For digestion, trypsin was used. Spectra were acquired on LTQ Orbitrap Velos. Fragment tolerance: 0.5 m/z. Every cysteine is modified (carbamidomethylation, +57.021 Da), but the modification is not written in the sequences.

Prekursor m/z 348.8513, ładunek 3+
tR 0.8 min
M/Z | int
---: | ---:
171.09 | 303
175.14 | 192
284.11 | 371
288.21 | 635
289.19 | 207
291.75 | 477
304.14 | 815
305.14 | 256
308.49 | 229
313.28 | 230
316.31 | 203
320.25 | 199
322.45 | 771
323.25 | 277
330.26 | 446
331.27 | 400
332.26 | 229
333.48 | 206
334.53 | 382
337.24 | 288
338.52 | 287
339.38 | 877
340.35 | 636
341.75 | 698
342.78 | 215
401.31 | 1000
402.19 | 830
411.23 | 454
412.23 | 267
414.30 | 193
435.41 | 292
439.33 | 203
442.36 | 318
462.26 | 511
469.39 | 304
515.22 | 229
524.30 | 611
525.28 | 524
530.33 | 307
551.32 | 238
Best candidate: (+42.01)-MNLNEIIR [50%]
Annotation: 401.31 y3; 288.21 y2; 530.33 y4; 515.22 b4; 175.14 y1